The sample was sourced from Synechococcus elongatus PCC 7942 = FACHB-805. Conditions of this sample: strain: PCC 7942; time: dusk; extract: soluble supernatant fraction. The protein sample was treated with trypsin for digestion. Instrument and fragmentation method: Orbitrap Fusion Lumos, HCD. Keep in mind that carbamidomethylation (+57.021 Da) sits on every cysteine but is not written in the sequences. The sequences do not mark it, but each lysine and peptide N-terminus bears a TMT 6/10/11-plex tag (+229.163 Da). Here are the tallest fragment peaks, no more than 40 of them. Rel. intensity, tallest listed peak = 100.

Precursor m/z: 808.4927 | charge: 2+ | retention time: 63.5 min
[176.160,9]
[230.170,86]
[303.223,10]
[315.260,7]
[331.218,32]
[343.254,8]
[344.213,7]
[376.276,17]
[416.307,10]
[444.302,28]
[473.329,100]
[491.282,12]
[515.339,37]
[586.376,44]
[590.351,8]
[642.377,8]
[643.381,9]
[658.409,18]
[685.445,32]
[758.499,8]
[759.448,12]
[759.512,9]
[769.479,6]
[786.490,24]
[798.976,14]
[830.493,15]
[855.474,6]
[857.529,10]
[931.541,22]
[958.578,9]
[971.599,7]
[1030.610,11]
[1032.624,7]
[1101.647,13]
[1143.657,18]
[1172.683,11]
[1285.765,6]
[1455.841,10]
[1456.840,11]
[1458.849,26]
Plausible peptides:
  TLAAVTATGQPK	very high
PTMs: only the fixed ones
Elemental formula: C66[13C]8H128N16[15N]2O21
Matched intensity: 77%
Cleavages seen: 10 of 11
Residues the ladder does not order: G9-Q10
Assigned peaks:
y2 473.329
whole tag 230.170
b4 586.376
b3 515.339
b5 685.445
b1 331.218
b2 444.302
b6 786.490
y7 931.541
y4 658.409
b10 1143.657
y1 376.276
y6 830.493
y9 1101.647
y8 1030.610
y10 1172.683
b7 857.529
a1 303.223
a2 416.307
y11^2 643.381
b8 958.578
a6 758.499
y11 1285.765